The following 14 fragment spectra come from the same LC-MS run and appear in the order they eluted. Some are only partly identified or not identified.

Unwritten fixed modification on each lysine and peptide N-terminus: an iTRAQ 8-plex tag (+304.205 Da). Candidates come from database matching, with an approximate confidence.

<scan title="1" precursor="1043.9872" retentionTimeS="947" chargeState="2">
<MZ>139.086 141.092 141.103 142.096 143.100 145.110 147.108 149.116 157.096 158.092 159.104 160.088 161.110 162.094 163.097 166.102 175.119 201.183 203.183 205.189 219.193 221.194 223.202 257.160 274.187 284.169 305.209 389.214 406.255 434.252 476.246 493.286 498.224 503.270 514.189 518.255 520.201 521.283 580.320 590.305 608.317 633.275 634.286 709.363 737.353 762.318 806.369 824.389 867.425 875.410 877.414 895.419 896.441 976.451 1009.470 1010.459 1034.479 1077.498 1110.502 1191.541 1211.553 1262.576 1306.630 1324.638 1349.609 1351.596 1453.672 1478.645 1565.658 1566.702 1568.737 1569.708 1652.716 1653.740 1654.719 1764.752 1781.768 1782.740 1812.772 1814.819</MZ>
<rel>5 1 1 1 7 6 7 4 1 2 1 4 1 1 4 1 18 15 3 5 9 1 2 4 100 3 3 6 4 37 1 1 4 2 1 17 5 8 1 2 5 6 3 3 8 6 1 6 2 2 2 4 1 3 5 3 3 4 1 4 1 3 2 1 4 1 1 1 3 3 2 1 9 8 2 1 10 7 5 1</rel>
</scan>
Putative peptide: ESSESANTTIEDEDVR picked at isotope +1 0.99
Mods: only the fixed ones; Order taken from the database: none
Labelled peaks:
175.12: y1
274.19: y2
389.21: y3
518.26: y4
633.28: y5
762.32: y6
875.41: y7
976.45: y8
1077.50: y9
1191.54: y10
1262.58: y11
1349.61: y12
1478.65: y13
1565.66: y14
1652.72: y15
434.25: b1
521.28: b2
608.32: b3
737.35: b4
824.39: b5
895.42: b6
1009.47: b7
1110.50: b8
1211.55: b9
1324.64: b10
1453.67: b11
1568.74: b12
1812.77: b14
158.09: y1-NH3
257.16: y2-NH3
503.27: b2-H2O
590.31: b3-H2O
806.37: b5-H2O
877.41: b6-H2O
1306.63: b10-H2O
406.26: a1
493.29: a2
580.32: a3
709.36: a4
867.43: a6
1034.48: prec-H2O(2+)
305.21: intact tag

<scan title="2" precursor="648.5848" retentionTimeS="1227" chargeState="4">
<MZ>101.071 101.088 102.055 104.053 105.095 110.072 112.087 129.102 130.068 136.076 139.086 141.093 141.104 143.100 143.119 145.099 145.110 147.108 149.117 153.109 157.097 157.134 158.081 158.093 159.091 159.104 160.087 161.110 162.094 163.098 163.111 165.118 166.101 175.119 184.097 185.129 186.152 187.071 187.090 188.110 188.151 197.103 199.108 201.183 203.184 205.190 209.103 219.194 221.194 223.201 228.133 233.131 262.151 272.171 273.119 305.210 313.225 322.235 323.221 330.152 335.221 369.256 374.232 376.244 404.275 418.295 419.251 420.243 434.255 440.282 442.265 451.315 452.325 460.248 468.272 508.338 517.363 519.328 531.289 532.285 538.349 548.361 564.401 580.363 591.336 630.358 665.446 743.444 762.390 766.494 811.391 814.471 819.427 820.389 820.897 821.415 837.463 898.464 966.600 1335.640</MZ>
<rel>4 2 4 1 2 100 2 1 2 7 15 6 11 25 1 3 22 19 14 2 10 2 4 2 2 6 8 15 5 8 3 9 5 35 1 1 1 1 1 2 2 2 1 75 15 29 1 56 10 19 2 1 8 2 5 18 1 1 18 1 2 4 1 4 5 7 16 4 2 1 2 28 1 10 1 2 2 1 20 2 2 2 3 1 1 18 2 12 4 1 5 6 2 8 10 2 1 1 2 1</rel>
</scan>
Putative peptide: NIDDGTTDRPYSHALVAGIDR picked at isotope +1 0.99
Mods: only the fixed ones; Protein's organism: Acanthochromis polyacanthus; Order taken from the database: I2-D4, T6-S12, G18-D20
Labelled peaks:
175.12: y1
460.25: y4
531.29: y5
630.36: y6
743.44: y7
814.47: y8
419.25: b1
762.39: b4
819.43: b5
820.39: b12(2+)
158.09: y1-NH3
273.12: y2-NH3
811.39: b12-H2O(2+)
228.13: internal VAG
110.07: H immonium
112.09: R-NH3 immonium
136.08: Y immonium
305.21: intact tag
820.90: b12(2+) 13C

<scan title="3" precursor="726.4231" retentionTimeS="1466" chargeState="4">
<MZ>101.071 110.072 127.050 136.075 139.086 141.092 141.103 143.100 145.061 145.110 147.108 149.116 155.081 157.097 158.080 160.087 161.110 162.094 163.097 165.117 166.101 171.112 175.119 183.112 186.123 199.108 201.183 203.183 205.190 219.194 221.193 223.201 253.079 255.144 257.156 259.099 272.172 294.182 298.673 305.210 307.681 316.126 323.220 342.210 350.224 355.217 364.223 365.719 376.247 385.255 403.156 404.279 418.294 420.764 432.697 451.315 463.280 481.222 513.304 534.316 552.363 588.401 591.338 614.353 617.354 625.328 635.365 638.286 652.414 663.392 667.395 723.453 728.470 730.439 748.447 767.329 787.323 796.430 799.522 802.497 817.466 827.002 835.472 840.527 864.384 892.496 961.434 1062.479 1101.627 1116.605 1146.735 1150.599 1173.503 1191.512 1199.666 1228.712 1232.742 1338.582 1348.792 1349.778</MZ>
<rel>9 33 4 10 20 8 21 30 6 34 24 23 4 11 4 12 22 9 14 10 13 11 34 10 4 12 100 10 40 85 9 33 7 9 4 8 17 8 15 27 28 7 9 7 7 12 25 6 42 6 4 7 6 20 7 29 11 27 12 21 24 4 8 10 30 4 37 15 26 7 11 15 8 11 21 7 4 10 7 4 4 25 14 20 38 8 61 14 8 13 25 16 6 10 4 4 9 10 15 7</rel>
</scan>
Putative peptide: ASATLSGSGNVPTLLKEDTK picked at isotope +1 0.99
Mods: only the fixed ones; Order taken from the database: S8-N10, P12-K16
Labelled peaks:
451.32: y1
552.36: y2
667.40: y3
796.43: y4
827.00: y9(2+)
376.25: b1
463.28: b2
534.32: b3
635.37: b4
748.45: b5
835.47: b6
892.50: b7
1150.60: b10
617.35: b4-H2O
730.44: b5-H2O
817.47: b6-H2O
305.21: intact tag

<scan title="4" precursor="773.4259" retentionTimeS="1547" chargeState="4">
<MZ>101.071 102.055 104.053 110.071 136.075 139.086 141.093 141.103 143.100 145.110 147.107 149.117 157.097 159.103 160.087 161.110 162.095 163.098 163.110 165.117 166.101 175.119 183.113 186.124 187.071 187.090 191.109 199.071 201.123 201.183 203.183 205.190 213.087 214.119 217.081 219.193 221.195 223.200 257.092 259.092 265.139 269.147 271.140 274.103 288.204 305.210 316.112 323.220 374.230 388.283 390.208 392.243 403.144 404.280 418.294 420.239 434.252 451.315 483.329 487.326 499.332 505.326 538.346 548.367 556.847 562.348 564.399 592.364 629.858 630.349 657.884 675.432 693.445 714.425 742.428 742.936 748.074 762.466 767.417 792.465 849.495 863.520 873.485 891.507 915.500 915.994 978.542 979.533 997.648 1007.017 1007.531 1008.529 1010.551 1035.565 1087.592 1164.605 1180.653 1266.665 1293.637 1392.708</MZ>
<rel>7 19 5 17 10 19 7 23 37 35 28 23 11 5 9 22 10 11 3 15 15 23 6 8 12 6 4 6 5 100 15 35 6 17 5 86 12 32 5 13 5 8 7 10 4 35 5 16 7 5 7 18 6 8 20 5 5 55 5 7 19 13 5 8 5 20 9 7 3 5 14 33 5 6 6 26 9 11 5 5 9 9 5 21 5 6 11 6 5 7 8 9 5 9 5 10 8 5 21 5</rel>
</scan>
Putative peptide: SLGLSESGEEVNVGIMADGGKK picked at isotope +1 0.90; alternatively SLGLSESGEEVN(deam)VGIMADGGKK 0.05
A deamidated peptide is hard to tell from a heavier isotope of the unmodified one.
Mods: only the fixed ones; Protein's organism: Acanthochromis polyacanthus; Order taken from the database: G19-K21
Labelled peaks (best match):
451.32: y1
997.65: y4
499.33: y4(2+)
556.85: y5(2+)
592.36: y6(2+)
657.88: y7(2+)
714.43: y8(2+)
742.94: y9(2+)
792.47: y10(2+)
849.50: y11(2+)
392.24: b1
505.33: b2
562.35: b3
675.43: b4
762.47: b5
891.51: b6
978.54: b7
1035.57: b8
1164.61: b9
1293.64: b10
1392.71: b11
873.49: b6-H2O
271.14: internal NVG
274.10: internal ESG
316.11: internal GEE
403.14: internal ESGE
102.06: E immonium
104.05: M immonium
305.21: intact tag

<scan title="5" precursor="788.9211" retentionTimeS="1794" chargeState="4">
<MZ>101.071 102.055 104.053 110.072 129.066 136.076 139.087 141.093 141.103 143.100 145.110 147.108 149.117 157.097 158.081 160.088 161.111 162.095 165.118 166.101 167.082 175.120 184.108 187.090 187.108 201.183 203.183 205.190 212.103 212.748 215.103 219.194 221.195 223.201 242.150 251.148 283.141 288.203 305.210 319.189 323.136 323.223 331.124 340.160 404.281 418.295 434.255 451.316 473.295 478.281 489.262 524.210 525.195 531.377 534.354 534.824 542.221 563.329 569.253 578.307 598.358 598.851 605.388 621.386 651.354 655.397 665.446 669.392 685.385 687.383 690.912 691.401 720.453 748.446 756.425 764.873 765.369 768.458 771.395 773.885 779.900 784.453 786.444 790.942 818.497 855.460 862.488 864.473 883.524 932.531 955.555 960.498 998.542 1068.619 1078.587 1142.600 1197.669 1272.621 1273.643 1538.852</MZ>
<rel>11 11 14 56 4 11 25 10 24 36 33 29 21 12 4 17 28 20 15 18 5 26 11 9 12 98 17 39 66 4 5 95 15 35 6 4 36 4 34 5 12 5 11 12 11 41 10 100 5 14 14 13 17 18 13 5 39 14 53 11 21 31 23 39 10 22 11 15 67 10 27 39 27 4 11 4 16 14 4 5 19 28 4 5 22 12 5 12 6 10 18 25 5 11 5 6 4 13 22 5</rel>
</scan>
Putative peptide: LLTGEHIGALAMSEPNAGSDVVSM(ox)K picked at isotope +1 0.95
Mods: oxidation on M24; Protein's organism: Acanthochromis polyacanthus; Order taken from the database: T3-E5, S13-E14, P15-A17, G18-S19
Labelled peaks:
451.32: y1
598.36: y2
685.39: y3
784.45: y4
883.52: y5
998.54: y6
1142.60: y8
418.30: b1
531.38: b2
818.50: b5
955.56: b6
478.28: b6(2+)
1068.62: b7
534.82: b7(2+)
563.33: b8(2+)
598.85: b9(2+)
655.40: b10(2+)
690.91: b11(2+)
756.43: b12(2+)
864.47: b14(2+)
534.35: y2-CH4SO
621.39: y3-CH4SO
720.45: y4-CH4SO
790.94: b13-H2O(2+)
855.46: b14-H2O(2+)
242.15: internal IGA
283.14: internal PNA
331.12: internal AGSD
340.16: internal PNAG
542.22: internal PNAGSD
102.06: E immonium
104.05: M immonium
110.07: H immonium
305.21: intact tag

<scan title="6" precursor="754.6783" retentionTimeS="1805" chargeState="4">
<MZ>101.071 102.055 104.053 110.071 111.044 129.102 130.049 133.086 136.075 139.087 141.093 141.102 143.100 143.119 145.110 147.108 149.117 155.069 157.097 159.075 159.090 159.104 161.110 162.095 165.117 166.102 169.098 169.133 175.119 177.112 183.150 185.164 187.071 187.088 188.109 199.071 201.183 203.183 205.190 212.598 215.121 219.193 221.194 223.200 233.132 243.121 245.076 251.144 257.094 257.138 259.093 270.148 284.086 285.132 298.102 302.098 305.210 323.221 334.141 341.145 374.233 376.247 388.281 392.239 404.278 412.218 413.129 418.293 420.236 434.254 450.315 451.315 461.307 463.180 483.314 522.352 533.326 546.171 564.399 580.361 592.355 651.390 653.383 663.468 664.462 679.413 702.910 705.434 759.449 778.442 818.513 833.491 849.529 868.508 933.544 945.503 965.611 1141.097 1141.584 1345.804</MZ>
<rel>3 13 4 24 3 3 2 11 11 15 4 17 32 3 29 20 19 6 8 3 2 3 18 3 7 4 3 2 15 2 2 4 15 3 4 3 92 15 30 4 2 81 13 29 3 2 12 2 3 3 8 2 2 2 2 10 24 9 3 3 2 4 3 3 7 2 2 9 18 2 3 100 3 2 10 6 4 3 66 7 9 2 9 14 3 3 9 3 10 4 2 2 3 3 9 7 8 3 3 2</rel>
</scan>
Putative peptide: DLKPENVLFADEGEDAVLK picked at isotope +1 0.99
Mods: only the fixed ones; Protein's organism: Acanthochromis polyacanthus; Order taken from the database: P4-N6, F9-A10, D11-E14
Labelled peaks:
451.32: y1
564.40: y2
663.47: y3
849.53: y5
420.24: b1
533.33: b2
965.61: b3
483.31: b3(2+)
653.38: b6(2+)
702.91: b7(2+)
759.45: b8(2+)
868.51: b10(2+)
1141.10: b15(2+)
392.24: a1
284.09: internal DEG-H2O
302.10: internal DEG
341.15: internal PEN
463.18: internal FADE
102.06: E immonium
305.21: intact tag

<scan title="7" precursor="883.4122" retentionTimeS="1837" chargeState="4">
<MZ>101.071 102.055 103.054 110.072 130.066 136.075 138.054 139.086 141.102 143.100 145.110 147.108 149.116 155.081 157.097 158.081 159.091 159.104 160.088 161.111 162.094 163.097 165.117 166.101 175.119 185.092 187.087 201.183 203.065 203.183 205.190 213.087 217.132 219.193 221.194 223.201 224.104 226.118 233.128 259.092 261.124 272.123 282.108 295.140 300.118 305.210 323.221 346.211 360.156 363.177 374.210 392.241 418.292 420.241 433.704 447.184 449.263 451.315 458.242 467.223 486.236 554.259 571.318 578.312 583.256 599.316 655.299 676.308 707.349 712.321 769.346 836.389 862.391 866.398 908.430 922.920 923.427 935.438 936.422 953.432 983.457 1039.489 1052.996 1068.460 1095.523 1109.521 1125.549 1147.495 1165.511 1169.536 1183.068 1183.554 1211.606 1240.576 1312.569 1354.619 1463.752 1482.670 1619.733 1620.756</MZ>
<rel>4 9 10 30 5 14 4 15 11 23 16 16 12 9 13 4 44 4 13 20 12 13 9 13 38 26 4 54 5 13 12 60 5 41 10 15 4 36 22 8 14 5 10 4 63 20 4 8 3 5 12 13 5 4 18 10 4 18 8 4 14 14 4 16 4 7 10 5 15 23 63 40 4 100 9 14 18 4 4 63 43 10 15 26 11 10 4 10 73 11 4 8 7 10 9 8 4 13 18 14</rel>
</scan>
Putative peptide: SGEEEFWANQHPQPYIFPDSPGGTSYER picked at isotope +1 0.99
Mods: only the fixed ones; Protein's organism: Acanthochromis polyacanthus; Order taken from the database: P12-Q13, P14-Y15, Y26-E27
Labelled peaks:
175.12: y1
467.22: y3
554.26: y4
655.30: y5
712.32: y6
769.35: y7
866.40: y8
433.70: y8(2+)
953.43: y9
1068.46: y10
1165.51: y11
583.26: y11(2+)
1312.57: y12
392.24: b1
449.26: b2
578.31: b3
707.35: b4
836.39: b5
983.46: b6
1169.54: b7
1240.58: b8
1354.62: b9
1482.67: b10
1619.73: b11
922.92: b13(2+)
1053.00: b15(2+)
1109.52: b16(2+)
1183.07: b17(2+)
935.44: y9-H2O
936.42: y9-NH3
1147.50: y11-H2O
155.08: internal PG
157.10: internal SP-CO
185.09: internal SP
203.07: internal DS
213.09: internal PD
226.12: internal PQ
233.13: internal PY-CO
259.09: internal EE
261.12: internal PY
282.11: internal PDS-H2O
300.12: internal PDS
360.16: internal FPD
363.18: internal QHP
447.18: internal FPDS
486.24: internal PQPY
599.32: internal PQPYI
101.07: Q immonium
102.06: E immonium
110.07: H immonium
136.08: Y immonium
159.09: W immonium
305.21: intact tag
923.43: b13(2+) 13C

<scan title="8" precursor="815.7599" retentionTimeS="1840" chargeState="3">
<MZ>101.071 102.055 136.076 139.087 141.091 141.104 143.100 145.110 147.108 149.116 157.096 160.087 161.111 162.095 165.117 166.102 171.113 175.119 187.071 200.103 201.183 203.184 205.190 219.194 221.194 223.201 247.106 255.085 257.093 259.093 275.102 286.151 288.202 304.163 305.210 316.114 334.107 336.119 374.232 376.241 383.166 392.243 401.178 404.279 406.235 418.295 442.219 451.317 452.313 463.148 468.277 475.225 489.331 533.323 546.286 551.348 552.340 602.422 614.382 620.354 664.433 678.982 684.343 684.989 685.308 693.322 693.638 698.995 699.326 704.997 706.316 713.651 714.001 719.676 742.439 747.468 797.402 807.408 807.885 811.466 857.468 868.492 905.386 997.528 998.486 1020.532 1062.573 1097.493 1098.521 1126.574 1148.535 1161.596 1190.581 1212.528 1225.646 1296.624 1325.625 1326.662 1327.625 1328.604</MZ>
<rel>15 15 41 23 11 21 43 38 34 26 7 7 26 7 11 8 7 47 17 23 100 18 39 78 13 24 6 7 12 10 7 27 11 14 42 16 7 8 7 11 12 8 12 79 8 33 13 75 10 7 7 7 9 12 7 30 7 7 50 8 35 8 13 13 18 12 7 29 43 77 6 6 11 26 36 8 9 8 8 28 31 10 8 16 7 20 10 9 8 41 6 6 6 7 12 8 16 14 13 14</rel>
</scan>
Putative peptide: VFLM(ox)GEEVAQYDGAYK picked at isotope +1 0.99
Mods: oxidation on M4; Order taken from the database: A9-Q10, G13-A14
Labelled peaks:
451.32: y1
614.38: y2
742.44: y4
857.47: y5
1020.53: y6
404.28: b1
551.35: b2
664.43: b3
811.47: b4
868.49: b5
997.53: b6
1126.57: b7
1225.65: b8
747.47: b4-CH4SO
1062.57: b7-CH4SO
316.11: internal GEE
334.11: internal M(ox)GE
336.12: internal YDG
463.15: internal M(ox)GEE
101.07: Q immonium
102.06: E immonium
136.08: Y immonium
305.21: intact tag

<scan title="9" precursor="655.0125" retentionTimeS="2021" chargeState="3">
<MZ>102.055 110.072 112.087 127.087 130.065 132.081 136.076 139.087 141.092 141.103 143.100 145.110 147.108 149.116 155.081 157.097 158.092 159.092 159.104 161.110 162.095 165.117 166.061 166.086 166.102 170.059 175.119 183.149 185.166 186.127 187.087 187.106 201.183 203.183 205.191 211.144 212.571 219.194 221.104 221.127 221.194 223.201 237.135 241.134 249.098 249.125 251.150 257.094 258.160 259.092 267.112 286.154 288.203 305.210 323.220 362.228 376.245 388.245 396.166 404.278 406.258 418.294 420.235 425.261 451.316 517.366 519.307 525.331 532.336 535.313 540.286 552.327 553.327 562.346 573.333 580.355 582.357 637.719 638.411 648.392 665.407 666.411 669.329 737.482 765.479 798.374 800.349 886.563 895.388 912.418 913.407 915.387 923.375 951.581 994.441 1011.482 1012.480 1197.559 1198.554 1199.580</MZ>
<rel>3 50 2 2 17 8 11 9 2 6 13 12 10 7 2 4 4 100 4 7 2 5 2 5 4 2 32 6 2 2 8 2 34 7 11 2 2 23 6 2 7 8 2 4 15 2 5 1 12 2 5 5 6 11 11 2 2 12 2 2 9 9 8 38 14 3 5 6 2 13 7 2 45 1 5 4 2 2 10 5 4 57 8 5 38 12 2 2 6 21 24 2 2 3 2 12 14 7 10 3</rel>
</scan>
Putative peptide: TFLVWVNEEDHLR picked at isotope +1 0.65; alternatively TFLVWVN(deam)EEDHLR 0.10
A deamidated peptide is hard to tell from a heavier isotope of the unmodified one.
Labelled peaks (best match):
175.12: y1
288.20: y2
425.26: y3
540.29: y4
669.33: y5
798.37: y6
912.42: y7
1011.48: y8
1197.56: y9
406.26: b1
553.33: b2
666.41: b3
765.48: b4
158.09: y1-NH3
895.39: y7-NH3
535.31: b2-H2O
525.33: a2
638.41: a3
737.48: a4
251.15: internal HL
258.16: internal VW-CO
259.09: internal EE
286.15: internal VW
102.06: E immonium
110.07: H immonium
112.09: R-NH3 immonium
159.09: W immonium
305.21: intact tag
1012.48: y8 13C
1198.55: y9 13C

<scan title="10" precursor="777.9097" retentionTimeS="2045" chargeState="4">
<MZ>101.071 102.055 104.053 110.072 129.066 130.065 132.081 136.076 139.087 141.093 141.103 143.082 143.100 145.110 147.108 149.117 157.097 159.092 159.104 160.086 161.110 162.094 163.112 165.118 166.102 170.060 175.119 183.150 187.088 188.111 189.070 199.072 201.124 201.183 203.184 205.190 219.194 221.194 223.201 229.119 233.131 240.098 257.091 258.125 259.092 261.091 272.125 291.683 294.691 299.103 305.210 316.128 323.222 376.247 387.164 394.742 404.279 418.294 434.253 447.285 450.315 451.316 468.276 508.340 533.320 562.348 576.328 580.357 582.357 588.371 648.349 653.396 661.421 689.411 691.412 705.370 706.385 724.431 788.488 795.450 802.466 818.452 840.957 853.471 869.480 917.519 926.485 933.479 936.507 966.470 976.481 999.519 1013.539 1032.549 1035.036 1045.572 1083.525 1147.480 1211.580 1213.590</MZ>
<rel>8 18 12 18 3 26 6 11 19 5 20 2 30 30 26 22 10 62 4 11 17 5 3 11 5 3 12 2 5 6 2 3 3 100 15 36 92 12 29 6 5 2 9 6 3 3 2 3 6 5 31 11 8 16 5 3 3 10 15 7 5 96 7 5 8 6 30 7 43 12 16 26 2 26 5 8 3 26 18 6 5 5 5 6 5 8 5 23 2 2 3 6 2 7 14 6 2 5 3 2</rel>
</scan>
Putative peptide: EVDGLDVSKEGMEAWEAAMK picked at isotope +1 0.99
Mods: only the fixed ones; Protein's organism: Acanthochromis polyacanthus; Order taken from the database: S8-E10, M12-E13
Labelled peaks:
451.32: y1
582.36: y2
291.68: y2(2+)
653.40: y3
724.43: y4
853.47: y5
434.25: b1
533.32: b2
648.35: b3
705.37: b4
818.45: b5
933.48: b6
1032.55: b7
840.96: b10(2+)
869.48: b11(2+)
999.52: b13(2+)
1035.04: b14(2+)
926.49: b12-NH3(2+)
272.13: internal VDG
387.16: internal EAW
102.06: E immonium
104.05: M immonium
159.09: W immonium
305.21: intact tag

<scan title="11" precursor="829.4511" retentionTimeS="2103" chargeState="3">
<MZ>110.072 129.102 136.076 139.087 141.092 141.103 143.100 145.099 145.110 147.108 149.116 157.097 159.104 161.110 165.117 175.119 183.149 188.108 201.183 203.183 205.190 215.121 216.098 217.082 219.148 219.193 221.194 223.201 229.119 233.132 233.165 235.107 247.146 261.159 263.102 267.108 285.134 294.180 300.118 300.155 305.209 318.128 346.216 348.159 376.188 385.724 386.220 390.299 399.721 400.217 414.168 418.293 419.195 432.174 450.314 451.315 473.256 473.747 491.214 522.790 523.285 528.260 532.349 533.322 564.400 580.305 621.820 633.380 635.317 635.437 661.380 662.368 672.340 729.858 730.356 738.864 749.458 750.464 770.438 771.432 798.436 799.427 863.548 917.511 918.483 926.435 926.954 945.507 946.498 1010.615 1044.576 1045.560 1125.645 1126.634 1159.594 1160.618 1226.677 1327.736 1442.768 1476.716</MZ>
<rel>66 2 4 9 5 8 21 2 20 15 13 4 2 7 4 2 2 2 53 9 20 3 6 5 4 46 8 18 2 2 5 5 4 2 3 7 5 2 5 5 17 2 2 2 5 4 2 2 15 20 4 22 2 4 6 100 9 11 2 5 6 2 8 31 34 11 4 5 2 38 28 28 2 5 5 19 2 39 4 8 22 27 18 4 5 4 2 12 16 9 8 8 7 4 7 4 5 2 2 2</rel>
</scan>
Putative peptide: LN(deam)EHFVNTTDFLDAIK 0.70; alternatively LNEHFVN(deam)TTDFLDAIK 0.30
The site of the modification is ambiguous.
Protein's organism: Acanthochromis polyacanthus
Labelled peaks (best match):
451.32: y1
564.40: y2
635.44: y3
750.46: y4
863.55: y5
1010.62: y6
1125.65: y7
1226.68: y8
1327.74: y9
418.29: b1
533.32: b2
662.37: b3
799.43: b4
400.22: b4(2+)
946.50: b5
473.75: b5(2+)
1045.56: b6
523.29: b6(2+)
1159.59: b7
580.31: b7(2+)
1476.72: b10
738.86: b10(2+)
621.82: b8-H2O(2+)
672.34: b9-H2O(2+)
729.86: b10-H2O(2+)
730.36: b10-NH3(2+)
390.30: a1
771.43: a4
216.10: internal NT
217.08: internal TD
219.15: internal FV-CO
229.12: internal LD
233.17: internal FL-CO
235.11: internal DF-CO
247.15: internal FV
261.16: internal FL
263.10: internal DF
267.11: internal EH
285.13: internal HF
300.12: internal TTD-H2O
300.16: internal LDA
318.13: internal TTD
376.19: internal DFL
432.17: internal NTTD
491.21: internal DFLD
110.07: H immonium
305.21: intact tag

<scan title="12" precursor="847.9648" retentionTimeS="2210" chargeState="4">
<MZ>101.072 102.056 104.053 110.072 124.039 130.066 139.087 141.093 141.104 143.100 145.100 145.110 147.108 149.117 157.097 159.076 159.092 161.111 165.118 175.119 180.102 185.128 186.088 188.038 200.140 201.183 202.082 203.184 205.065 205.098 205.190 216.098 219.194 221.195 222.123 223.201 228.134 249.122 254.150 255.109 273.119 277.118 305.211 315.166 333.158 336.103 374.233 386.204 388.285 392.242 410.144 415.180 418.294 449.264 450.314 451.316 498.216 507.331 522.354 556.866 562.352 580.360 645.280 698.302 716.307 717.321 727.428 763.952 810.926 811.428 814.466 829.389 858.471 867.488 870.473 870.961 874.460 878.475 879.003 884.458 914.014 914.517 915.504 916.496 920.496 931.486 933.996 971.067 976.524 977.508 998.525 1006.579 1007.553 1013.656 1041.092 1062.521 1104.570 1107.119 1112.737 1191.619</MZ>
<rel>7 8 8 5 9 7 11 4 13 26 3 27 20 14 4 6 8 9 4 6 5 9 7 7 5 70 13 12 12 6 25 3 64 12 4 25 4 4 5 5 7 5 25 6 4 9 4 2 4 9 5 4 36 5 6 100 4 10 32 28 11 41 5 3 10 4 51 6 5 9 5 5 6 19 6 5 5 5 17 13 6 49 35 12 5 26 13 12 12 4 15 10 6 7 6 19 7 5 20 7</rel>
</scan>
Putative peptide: IYKVPSTETEALASNLMGM(ox)FEK picked at isotope +1 0.50; alternatively IYKVPSTETEALASNLM(ox)GMFEK picked at isotope +1 0.50
The site of the modification is ambiguous.
Labelled peaks (best match):
451.32: y1
580.36: y2
727.43: y3
874.46: y4
931.49: y5
1062.52: y6
418.29: b1
1013.66: b3
507.33: b3(2+)
1112.74: b4
556.87: b4(2+)
763.95: b8(2+)
814.47: b9(2+)
879.00: b10(2+)
914.52: b11(2+)
971.07: b12(2+)
1006.58: b13(2+)
1107.12: b15(2+)
562.35: y2-H2O
867.49: y5-CH4SO
998.53: y6-CH4SO
870.47: b10-NH3(2+)
1041.09: b14-H2O(2+)
255.11: internal ASN-H2O
273.12: internal ASN
315.17: internal SNL
336.10: internal MGM(ox)
386.20: internal LASN
415.18: internal PSTE
102.06: E immonium
104.05: M immonium
305.21: intact tag

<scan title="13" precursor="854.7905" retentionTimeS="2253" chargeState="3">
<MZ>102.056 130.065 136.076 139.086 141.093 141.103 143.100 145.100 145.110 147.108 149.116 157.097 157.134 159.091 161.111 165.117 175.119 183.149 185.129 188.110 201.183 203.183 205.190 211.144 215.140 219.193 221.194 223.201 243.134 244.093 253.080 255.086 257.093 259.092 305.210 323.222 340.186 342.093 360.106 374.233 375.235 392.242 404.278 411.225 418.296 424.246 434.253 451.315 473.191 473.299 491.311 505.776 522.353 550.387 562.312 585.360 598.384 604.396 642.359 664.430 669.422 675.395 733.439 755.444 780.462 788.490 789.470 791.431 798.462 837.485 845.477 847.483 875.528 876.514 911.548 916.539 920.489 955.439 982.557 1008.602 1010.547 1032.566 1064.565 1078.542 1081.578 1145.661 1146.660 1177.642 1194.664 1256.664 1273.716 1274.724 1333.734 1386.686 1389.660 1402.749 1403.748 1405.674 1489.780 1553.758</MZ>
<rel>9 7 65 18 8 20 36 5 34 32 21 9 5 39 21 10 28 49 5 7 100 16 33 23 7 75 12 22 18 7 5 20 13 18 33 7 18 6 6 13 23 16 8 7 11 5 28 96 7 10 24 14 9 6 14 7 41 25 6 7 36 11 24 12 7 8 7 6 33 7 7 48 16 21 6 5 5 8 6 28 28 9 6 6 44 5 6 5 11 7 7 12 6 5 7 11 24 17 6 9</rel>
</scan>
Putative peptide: SVLENYALEDDPIEAFK picked at isotope +1 0.99
Mods: only the fixed ones; Protein's organism: Acanthochromis polyacanthus; Order taken from the database: E9-D10
Labelled peaks:
451.32: y1
598.38: y2
669.42: y3
798.46: y4
911.55: y5
1008.60: y6
562.31: y7(2+)
392.24: b1
491.31: b2
604.40: b3
733.44: b4
847.48: b5
1010.55: b6
1081.58: b7
1194.66: b8
1553.76: b11
780.46: y4-H2O
473.30: b2-H2O
1064.57: b7-NH3
1177.64: b8-NH3
340.19: internal PIE
342.09: internal EDD-H2O
360.11: internal EDD
411.23: internal PIEA
102.06: E immonium
136.08: Y immonium
305.21: intact tag

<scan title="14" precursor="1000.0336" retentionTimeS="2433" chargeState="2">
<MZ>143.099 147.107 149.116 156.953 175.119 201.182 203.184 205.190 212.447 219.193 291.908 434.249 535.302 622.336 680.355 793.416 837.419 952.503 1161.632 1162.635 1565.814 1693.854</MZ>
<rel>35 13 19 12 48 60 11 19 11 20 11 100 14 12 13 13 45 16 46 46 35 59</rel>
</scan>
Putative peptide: ETSTNPIASIFAWTR picked at isotope +1 0.90
Mods: only the fixed ones; Protein's organism: Acanthochromis polyacanthus; Order taken from the database: T4-N5, P6-I10, F11-T14
Labelled peaks:
175.12: y1
680.36: y5
1161.63: y10
434.25: b1
535.30: b2
622.34: b3
837.42: b5
1162.64: y10 13C

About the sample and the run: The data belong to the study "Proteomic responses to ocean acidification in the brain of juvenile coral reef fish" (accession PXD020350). The sample was taken from Acanthochromis polyacanthus. The sample: material: whole brain; time: juvenile, 5 weeks old; extract: protein, tryptic peptides, SCX fractionated; mixed channels: control and elevated CO2 (short-term, long-term, inter-generational) for sensitive and tolerant parental phenotypes. The protein sample was treated with trypsin for digestion. Instrument = Q Exactive HF.